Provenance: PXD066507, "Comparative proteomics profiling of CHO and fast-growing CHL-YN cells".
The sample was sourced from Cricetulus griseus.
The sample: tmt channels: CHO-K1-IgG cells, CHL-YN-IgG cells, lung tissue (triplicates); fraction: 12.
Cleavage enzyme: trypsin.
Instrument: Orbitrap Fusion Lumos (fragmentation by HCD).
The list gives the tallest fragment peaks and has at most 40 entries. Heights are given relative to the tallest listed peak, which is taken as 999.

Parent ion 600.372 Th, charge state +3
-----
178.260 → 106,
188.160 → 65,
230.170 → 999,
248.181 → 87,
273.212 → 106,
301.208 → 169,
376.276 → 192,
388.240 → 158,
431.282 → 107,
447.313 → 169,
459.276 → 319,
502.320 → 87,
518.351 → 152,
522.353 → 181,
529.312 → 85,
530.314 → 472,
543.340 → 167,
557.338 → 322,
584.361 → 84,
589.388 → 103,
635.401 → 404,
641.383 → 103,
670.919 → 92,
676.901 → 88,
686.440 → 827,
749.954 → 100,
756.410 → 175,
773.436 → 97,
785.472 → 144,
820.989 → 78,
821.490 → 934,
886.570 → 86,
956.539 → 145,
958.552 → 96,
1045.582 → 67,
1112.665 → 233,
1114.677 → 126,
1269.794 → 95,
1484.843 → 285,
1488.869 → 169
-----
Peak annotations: 230.170 whole tag, 376.276 y1, 388.240 a2, 447.313 y2, 518.351 y3, 641.383 b9++, 676.901 b10++
Peptide call: [+229.1629]-DALQRARQIAAK[+229.1629]
Assignment confidence: probable, 85%
Runners-up: something else [outside chance, 15%]
Theoretical neutral mass: 1798.0943 Da; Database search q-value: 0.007; Protein: Far upstream element-binding protein 1 (Fubp1, A0A9J7J648); Observed mass: 1798.094 Da; Order not shown by the fragments: D1-I9